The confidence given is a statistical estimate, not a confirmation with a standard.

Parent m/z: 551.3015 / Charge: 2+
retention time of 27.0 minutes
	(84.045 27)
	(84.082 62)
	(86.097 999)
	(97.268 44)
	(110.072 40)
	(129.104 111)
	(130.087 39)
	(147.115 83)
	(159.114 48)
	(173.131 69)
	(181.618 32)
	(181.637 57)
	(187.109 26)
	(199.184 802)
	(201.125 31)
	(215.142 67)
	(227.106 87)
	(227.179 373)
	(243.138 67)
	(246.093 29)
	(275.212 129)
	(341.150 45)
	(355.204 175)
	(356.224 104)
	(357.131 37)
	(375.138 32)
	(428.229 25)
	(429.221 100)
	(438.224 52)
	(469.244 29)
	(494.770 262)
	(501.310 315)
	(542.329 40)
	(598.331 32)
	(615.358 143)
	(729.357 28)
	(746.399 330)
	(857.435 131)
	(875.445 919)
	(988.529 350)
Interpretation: ILEMNPEKK (firm)
Elemental formula: C48H84N12O15S | Precursor mass error: -1.4 ppm | Backbone bonds with an ion: 7 of 8 | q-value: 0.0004 | Protein match: Fe-S cluster assembly factor HCF101, chloroplastic (HCF101, Q6STH5) | Protein positions: 230-238 | Protein's organism: Arabidopsis thaliana | Order not shown by the fragments: P6-E7
Interpreted peaks:
147.115 → y1 +K
275.212 → y2 +K
501.310 → y4 +PE
615.358 → y5 +N
746.399 → y6 +M
875.445 → y7 +E
438.224 → y7++
988.529 → y8 +L
494.770 → y8++
227.179 → b2 +IL
356.224 → b3 +E
129.104 → y1-H2O
130.087 → y1-NH3
598.331 → y5-NH3
857.435 → y7-H2O
429.221 → y7-H2O++
199.184 → a2
215.142 → int LE-CO
227.106 → int PE
243.138 → int LE
246.093 → int MN
341.150 → int NPE
355.204 → int PEK
357.131 → int EMN-H2O
375.138 → int EMN
84.045 → E-H2O immonium
84.082 → K-NH3 immonium
86.097 → L/I immonium

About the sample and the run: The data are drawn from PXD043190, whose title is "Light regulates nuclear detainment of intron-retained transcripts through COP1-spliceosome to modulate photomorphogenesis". Sampled organism(s): Arabidopsis thaliana. Experimental condition: genotype: DCS3 overexpression (HA tag); treatment: immunoprecipitation bait DCS3 (HA tag). Enzyme used for proteolysis: trypsin. Tandem mass spectra were obtained on Orbitrap Fusion by means of HCD fragmentation.